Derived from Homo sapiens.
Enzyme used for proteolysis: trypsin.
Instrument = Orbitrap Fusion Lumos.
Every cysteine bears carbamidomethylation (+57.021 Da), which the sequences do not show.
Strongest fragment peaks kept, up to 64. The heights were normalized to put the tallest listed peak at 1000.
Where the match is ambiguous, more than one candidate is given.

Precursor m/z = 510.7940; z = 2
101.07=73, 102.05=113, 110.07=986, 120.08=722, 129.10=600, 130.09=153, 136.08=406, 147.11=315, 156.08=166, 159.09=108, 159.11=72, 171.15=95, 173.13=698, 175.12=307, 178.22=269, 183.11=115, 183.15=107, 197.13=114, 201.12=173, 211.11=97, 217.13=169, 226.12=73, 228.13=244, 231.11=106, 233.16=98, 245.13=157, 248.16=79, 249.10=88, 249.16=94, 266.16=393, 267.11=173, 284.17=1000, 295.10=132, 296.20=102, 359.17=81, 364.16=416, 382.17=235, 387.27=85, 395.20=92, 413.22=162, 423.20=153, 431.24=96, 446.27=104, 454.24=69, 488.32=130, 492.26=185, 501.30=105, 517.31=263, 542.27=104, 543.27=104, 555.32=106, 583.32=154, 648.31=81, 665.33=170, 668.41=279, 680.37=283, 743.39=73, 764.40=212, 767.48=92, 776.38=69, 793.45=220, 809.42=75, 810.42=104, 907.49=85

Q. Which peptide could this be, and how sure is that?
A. LNLYAASLR (confidence 99%)

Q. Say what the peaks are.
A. imm(Y) at 136.08 | y1 at 175.12 | b2-17 at 211.11 | b2 at 228.13 | y4 at 446.27 | y5 at 517.31 | y6 at 680.37 | y7 at 793.45 | y8 at 907.49

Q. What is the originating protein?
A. Golgi-specific brefeldin A-resistance guanine nucleotide exchange factor 1 (GBF1, Q92538), residues 471 to 479.

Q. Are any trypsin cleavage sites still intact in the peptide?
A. No.

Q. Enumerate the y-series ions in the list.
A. y1, y4, y5, y6, y7 and y8.